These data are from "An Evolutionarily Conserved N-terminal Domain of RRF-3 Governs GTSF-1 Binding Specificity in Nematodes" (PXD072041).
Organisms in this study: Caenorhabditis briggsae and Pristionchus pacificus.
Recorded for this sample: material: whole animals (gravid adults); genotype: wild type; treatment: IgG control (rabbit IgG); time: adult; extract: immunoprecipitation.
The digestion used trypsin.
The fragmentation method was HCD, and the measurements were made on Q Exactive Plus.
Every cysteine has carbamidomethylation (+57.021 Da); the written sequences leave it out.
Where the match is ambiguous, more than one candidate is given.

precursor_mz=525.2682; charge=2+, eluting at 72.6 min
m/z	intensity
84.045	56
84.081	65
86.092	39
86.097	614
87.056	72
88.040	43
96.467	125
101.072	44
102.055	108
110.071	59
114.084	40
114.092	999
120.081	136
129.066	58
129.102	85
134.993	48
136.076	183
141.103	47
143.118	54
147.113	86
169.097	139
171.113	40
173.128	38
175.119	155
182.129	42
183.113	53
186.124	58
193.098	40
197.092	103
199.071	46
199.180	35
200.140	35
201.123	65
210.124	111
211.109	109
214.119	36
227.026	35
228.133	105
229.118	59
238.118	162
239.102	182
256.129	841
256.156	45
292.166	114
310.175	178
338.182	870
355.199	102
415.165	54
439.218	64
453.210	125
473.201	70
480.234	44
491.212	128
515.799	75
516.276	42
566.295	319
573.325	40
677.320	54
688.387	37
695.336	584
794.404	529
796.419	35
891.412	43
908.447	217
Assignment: [+42.0106]-VNVELDYR
Est. probability: 70%
Precursor neutral mass: 1048.522 Da
Fragment annotation: {"immonium E-H2O": 84.045, "immonium L/I": 86.097, "immonium N": 87.056, "immonium D": 88.040, "immonium E": 102.055, "a1": 114.092, "immonium Y": 136.076, "y1": 175.119, "NV-CO internal": 186.124, "VE-CO internal": 201.123, "VE-H2O internal": 211.109, "NV internal": 214.119, "a2": 228.133, "VE internal": 229.118, "b2-H2O": 238.118, "b2-NH3": 239.102, "b2": 256.129, "y2": 338.182, "b3": 355.199, "y3": 453.210, "y4": 566.295, "y5-H2O": 677.320, "y5": 695.336, "y6": 794.404, "y7-NH3": 891.412, "y7": 908.447}